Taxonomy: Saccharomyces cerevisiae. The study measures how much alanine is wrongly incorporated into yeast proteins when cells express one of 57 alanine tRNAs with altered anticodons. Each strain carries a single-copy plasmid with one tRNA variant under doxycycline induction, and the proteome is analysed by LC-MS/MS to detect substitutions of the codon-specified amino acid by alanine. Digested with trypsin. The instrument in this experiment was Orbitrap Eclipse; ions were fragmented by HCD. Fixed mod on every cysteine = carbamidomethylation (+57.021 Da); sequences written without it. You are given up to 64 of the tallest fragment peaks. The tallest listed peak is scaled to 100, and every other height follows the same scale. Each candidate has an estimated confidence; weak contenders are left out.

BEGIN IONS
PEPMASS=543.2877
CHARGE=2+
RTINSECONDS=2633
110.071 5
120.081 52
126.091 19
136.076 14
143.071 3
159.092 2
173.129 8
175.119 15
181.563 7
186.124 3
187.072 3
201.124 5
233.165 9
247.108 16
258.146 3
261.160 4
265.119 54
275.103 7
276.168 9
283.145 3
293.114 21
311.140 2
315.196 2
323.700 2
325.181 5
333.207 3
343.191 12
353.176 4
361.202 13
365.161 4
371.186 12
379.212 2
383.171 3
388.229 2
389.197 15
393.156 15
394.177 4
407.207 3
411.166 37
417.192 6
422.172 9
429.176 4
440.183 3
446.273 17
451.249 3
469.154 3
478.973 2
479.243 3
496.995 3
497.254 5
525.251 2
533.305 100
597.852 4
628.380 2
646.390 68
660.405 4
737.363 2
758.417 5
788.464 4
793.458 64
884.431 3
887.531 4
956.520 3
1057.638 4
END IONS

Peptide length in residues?
The peptide is 8 residues long.

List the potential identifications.
EYFLSK[+42.0106]TR, 0.99

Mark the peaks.
120.081 Imm-F, 126.091 Imm-K(ac)-NH3, 136.076 Imm-Y, 173.129 int. LS-CO, 175.119 y1, 201.124 int. LS, 233.165 int. FL-CO, 258.146 int. SK[+42.0106], 261.160 int. FL, 265.119 a2, 275.103 b2-H2O, 276.168 y2, 283.145 int. YF-CO, 293.114 b2, 311.140 int. YF, 323.700 y5 2+, 388.229 y6-H2O 2+, 422.172 b3-H2O, 440.183 b3, 446.273 y3, 533.305 y4, 628.380 y5-H2O, 646.390 y5, 793.458 y6, 956.520 y7

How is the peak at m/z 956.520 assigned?
Assignment for m/z 956.520: y7, i.e. the last 7 residues (YFLSKTR), charge 1+.

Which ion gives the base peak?
Identity of m/z 533.305: y4 - the last 4 residues (SKTR), charge 1+.

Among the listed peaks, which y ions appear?
y1, y2, y3, y4, y5, y6 and y7.